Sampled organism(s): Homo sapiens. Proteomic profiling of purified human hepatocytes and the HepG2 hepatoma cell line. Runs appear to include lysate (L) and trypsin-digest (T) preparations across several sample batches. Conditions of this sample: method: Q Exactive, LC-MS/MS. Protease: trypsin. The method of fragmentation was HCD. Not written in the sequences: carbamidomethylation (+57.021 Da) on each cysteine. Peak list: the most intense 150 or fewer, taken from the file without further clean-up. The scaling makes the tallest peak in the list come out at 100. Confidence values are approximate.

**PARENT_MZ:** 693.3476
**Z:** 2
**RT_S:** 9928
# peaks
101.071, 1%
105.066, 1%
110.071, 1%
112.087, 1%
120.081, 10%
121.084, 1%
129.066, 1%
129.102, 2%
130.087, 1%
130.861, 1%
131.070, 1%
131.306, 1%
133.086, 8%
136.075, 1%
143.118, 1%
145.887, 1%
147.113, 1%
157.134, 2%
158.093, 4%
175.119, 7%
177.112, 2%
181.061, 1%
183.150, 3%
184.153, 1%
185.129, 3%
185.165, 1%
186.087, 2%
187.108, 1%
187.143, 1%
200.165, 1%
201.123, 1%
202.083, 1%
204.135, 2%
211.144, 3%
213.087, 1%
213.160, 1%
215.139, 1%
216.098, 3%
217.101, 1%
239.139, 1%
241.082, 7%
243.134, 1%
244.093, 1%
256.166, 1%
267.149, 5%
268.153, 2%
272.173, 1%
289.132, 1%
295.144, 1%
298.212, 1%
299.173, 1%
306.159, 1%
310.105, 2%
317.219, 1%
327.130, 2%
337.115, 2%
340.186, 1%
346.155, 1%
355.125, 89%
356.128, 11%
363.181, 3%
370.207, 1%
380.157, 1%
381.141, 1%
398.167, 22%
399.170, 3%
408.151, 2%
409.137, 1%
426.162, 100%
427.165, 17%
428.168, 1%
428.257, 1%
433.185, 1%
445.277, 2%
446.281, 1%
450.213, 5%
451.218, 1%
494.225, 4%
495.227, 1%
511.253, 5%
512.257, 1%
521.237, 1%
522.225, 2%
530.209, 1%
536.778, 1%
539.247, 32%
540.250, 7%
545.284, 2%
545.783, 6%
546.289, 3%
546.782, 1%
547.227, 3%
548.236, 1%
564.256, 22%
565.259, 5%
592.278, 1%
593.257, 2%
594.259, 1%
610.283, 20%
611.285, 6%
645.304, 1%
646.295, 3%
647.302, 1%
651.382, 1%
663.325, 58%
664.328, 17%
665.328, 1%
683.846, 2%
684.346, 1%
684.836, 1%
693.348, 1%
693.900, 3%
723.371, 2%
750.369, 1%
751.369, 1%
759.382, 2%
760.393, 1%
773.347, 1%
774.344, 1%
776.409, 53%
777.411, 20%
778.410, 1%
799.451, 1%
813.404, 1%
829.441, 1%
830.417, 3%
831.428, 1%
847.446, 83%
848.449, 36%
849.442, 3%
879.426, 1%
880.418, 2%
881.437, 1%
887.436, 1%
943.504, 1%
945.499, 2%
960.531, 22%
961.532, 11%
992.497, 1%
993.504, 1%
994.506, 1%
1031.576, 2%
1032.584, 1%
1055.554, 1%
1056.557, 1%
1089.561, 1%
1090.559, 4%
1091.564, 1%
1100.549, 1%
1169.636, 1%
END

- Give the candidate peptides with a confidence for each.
  [Gln->pyro-Glu]-QENALAIVNSGMR
Reliability: very strong, 99%

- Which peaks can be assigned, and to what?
  m/z 101.071: Q immonium
m/z 112.087: R-NH3 immonium
m/z 157.134: int(AL-CO)
m/z 158.093: y_1-NH3
m/z 175.119: y_1
m/z 185.129: int(AL)
m/z 185.165: int(IV-CO)
m/z 186.087: int(NA)
m/z 202.083: int(NS)
m/z 213.087: a_2
m/z 213.160: int(IV)
m/z 216.098: int(EN-CO)
m/z 217.101: int(EN-CO) M+1
m/z 241.082: b_2
m/z 244.093: int(EN)
m/z 256.166: int(ALA)
m/z 289.132: y_2-NH3
m/z 298.212: int(LAI)
m/z 299.173: int(NAL)
m/z 306.159: y_2
m/z 327.130: a_3
m/z 337.115: b_3-H2O
m/z 346.155: y_3-NH3
m/z 355.125: b_3
m/z 356.128: b_3 M+1
m/z 363.181: y_3
m/z 370.207: int(NALA)
m/z 398.167: a_4
m/z 399.170: a_4 M+1
m/z 408.151: b_4-H2O
m/z 409.137: b_4-NH3
m/z 426.162: b_4
m/z 427.165: b_4 M+1
m/z 428.168: b_4 M+2
m/z 433.185: y_4-NH3
m/z 450.213: y_4
m/z 451.218: y_4 M+1
m/z 511.253: a_5
m/z 512.257: a_5 M+1
m/z 521.237: b_5-H2O
m/z 522.225: b_5-NH3
m/z 539.247: b_5
m/z 540.250: b_5 M+1
m/z 547.227: y_5-NH3
m/z 548.236: y_5-NH3 M+1
m/z 564.256: y_5
m/z 565.259: y_5 M+1
m/z 592.278: b_6-H2O
m/z 593.257: b_6-NH3
m/z 594.259: b_6-NH3 M+1
m/z 610.283: b_6
m/z 611.285: b_6 M+1
m/z 646.295: y_6-NH3
m/z 647.302: y_6-NH3 M+1
m/z 663.325: y_6
m/z 664.328: y_6 M+1
m/z 665.328: y_6 M+2
m/z 684.836: precursor-NH3++
m/z 693.348: precursor++
m/z 723.371: b_7
m/z 759.382: y_7-NH3
m/z 776.409: y_7
m/z 777.411: y_7 M+1
m/z 778.410: y_7 M+2
m/z 829.441: y_8-H2O
m/z 830.417: y_8-NH3
m/z 847.446: y_8
m/z 848.449: y_8 M+1
m/z 943.504: y_9-NH3
m/z 960.531: y_9
m/z 961.532: y_9 M+1
m/z 1031.576: y_10
m/z 1032.584: y_10 M+1

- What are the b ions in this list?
  b2, b3, b4, b5, b6 and b7.

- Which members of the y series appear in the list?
  y1, y2, y3, y4, y5, y6, y7, y8, y9 and y10.